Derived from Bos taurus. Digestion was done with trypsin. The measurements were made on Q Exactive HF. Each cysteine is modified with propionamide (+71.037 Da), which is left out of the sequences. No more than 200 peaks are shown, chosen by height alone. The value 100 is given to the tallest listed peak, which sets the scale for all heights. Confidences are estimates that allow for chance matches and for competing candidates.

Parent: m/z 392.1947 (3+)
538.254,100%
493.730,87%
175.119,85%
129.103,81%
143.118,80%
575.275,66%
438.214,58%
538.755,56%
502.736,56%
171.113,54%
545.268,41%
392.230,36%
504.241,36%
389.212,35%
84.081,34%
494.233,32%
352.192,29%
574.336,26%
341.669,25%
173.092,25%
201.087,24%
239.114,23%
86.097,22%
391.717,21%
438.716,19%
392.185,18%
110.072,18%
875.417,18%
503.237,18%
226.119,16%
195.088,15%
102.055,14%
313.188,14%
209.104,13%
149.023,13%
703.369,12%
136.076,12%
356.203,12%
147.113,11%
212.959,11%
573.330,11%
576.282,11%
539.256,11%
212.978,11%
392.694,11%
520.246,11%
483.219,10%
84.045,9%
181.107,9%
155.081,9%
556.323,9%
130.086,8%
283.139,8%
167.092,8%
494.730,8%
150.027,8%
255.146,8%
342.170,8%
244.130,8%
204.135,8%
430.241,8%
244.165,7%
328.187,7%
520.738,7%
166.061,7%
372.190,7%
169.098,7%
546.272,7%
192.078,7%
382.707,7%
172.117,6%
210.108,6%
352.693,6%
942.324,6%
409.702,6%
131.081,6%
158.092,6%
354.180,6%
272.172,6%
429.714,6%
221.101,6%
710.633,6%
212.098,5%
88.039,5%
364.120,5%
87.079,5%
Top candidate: VAEGDKADVDR - very strong
Mods: none
Calculated mass: 1173.5626 Da
Mass error: -0.3 ppm
Intensity explained: 60%
From protein: Aldehyde dehydrogenase, mitochondrial (ALDH2, P20000)
Protein positions: 71-81
Observed mass: 1173.562 Da
Order not shown by the fragments: V9-D10
What each peak is: 84.05 imm. E-H2O, 84.08 imm. K-NH3, 88.04 imm. D, 102.06 imm. E, 143.12 a2, 158.09 y1-NH3, 171.11 b2, 172.12 b2+i, 173.09 int AE-CO, 175.12 y1, 201.09 int AE, 244.13 int DK, 352.19 y6(2+), 352.69 y6(2+)+i, 372.19 y3-NH3, 389.21 y3, 409.70 y7(2+), 438.21 y8(2+), 438.72 y8(2+)+i, 493.73 y9-H2O(2+), 494.23 y9-H2O(2+)+i, 494.73 y9-H2O(2+)+2i, 502.74 y9(2+), 503.24 y9(2+)+i, 504.24 y4, 538.25 y10(2+), 538.76 y10(2+)+i, 539.26 y10(2+)+2i, 575.28 y5, 576.28 y5+i, 703.37 y6, 875.42 y8